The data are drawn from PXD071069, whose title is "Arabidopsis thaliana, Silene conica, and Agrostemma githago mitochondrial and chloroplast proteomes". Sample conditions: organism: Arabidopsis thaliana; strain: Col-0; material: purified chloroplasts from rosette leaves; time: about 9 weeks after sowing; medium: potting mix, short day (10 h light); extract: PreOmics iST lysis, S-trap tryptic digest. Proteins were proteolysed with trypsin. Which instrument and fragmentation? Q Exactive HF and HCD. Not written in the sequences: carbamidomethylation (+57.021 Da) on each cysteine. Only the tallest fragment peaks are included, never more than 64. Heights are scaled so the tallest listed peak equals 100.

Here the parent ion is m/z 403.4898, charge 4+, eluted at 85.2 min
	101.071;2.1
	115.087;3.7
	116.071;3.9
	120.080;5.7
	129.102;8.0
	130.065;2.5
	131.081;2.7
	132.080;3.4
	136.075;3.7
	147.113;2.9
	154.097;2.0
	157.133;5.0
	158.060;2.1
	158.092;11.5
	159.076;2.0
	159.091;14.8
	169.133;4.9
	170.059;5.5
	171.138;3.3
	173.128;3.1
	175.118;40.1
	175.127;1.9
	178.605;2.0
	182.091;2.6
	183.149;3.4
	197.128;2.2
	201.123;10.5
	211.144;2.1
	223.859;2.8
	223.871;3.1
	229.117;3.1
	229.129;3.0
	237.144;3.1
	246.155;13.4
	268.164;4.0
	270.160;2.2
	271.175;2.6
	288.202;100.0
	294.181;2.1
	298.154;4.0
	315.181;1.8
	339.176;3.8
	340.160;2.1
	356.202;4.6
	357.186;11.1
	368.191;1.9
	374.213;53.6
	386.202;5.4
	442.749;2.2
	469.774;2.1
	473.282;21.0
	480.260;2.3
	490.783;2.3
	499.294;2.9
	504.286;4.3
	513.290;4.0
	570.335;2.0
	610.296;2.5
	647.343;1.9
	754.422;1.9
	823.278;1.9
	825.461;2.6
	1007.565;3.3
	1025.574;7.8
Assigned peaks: {"y1+": 175.118, "y2+": 246.155, "y3+": 374.213, "y4+": 473.282, "y4++": 237.144, "b2+": 315.181, "b2++": 158.092, "b6+": 754.422, "b7+": 825.461, "b8++": 469.774, "b9+": 1025.574, "b9++": 513.290, "y2-NH3+": 229.129, "y3-H2O+": 356.202, "y3-NH3+": 357.186, "b2-NH3+": 298.154, "b9-H2O+": 1007.565, "b9-H2O++": 504.286, "int. PV-CO": 169.133, "int. LS-CO": 173.128, "int. PV": 197.128, "int. LS": 201.123, "int. PVA": 268.164, "immonium Q": 101.071, "immonium W": 159.091}
Leading candidate: WKDKPVALSIVQAR, probability 99%
Modifications: none
Calculated mass: 1609.9304 Da
Mass error: -0.2 ppm
Cleavages seen: 9 of 13
Precursor neutral mass: 1609.930 Da
Residues whose order the peaks leave open: W1-K2, D3-V6